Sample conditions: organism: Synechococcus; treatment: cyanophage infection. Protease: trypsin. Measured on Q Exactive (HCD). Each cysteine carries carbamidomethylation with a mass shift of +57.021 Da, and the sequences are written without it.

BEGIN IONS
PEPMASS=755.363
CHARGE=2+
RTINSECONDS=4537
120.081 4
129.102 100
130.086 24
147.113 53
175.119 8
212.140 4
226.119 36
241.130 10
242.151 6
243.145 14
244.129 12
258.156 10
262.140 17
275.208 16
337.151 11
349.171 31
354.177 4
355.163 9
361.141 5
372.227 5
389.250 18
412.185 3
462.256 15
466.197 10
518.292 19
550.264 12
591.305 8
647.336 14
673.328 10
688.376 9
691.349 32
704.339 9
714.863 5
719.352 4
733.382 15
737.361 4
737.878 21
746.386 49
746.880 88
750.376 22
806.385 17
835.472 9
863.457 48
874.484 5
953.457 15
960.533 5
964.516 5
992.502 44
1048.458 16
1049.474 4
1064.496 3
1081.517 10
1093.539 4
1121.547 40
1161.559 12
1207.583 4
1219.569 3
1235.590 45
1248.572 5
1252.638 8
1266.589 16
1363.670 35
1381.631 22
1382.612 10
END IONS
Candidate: KDGQQFSQELSDK
Match probability: 99%
Alternatives: none found
Monoisotopic mass: 1508.7107 Da; Explained intensity: 38%; Bonds covered: 11 of 12; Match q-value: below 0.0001; Precursor neutral mass: 1508.711 Da; Order not fixed by the main ion series: G3-Q4
Marked peaks: y1 (147.113); y2 (262.140); y3 (349.171); y4 (462.256); y5 (591.305); y6 (719.352); y7 (806.385); y8 (953.457); y9 (1081.517); y11 (1266.589); y12 (1381.631); b2 (244.129); b6 (704.339); b9 (1048.458); b10 (1161.559); b11 (1248.572); y1-H2O (129.102); y1-NH3 (130.086); y9-NH3 (1064.496); b2-H2O (226.119); b4-NH3 (412.185); immonium F (120.081)